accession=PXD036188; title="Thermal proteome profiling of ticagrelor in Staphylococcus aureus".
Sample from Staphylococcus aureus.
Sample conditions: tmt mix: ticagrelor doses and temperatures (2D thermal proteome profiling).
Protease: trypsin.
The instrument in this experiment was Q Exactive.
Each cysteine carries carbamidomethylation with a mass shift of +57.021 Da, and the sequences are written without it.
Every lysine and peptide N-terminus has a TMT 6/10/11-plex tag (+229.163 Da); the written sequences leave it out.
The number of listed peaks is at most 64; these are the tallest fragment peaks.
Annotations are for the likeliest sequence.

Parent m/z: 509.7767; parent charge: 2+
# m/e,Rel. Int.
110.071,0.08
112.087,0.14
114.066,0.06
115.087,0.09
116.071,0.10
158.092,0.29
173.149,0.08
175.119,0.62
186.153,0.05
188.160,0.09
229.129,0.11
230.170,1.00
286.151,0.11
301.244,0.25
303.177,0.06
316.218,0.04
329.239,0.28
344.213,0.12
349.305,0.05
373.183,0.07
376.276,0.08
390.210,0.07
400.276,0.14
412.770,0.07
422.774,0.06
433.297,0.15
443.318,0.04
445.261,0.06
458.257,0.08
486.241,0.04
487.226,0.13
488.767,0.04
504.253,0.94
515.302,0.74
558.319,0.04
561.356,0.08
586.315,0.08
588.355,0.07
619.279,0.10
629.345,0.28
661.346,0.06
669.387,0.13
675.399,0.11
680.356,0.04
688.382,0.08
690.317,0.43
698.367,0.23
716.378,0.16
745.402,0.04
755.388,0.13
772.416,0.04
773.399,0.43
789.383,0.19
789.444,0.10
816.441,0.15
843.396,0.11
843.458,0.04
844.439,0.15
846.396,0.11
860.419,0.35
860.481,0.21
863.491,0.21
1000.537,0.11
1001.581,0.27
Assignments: 112.087 imm R-NH3, 158.092 y1-NH3, 175.119 y1, 229.129 y2-NH3, 230.170 cleaved tag, 286.151 y3-NH3, 301.244 a1, 303.177 y3, 329.239 b1, 373.183 y4-NH3, 390.210 y4, 400.276 b2, 486.241 y5-H2O, 487.226 y5-NH3, 504.253 y5, 515.302 b3, 619.279 y6, 629.345 b4, 688.382 a5, 690.317 y7, 698.367 b5-H2O, 716.378 b5, 745.402 a6, 755.388 b6-H2O, 773.399 b6, 816.441 a7, 844.439 b7
Best hit: VADNSGAR - very strong
Precursor mass error: -1.7 ppm
Intensity explained: 66%
Cleavages seen: 7 of 7
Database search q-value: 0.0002
Source protein: Large ribosomal subunit protein uL14 (rplN, Q99S31)
Position in protein: 10-17
Taxon: Staphylococcus aureus
Measured neutral mass: 1017.539 Da
Order not fixed by the main ion series: none